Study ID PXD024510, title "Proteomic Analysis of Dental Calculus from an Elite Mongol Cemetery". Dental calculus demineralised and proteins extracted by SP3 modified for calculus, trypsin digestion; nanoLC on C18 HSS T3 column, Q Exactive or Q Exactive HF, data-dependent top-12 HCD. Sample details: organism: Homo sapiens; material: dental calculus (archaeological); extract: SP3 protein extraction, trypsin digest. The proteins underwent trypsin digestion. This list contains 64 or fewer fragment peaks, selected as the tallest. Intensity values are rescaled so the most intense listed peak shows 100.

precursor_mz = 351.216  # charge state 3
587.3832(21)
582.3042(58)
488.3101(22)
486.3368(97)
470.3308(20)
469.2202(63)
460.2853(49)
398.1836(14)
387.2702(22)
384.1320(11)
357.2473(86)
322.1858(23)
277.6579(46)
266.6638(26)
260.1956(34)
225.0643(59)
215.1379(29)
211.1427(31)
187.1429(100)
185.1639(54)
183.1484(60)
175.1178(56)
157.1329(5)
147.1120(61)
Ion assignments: {"147.11": "y1 +K", "260.20": "y2 +I", "357.25": "y3 +P", "470.33": "y4 +L", "398.18": "b3 +IM[Oxidation]H", "469.22": "b4 +A", "582.30": "b5 +I", "322.19": "int HAI"}
Proposed sequence: IM[Oxidation]HAILPIK
P(correct): 98%
PTMs: oxidation on M2; Chemical formula: C49H86N12O11S; Explained intensity: 34%; Cleavages seen: 6 of 8; Order taken from the database: I1-H3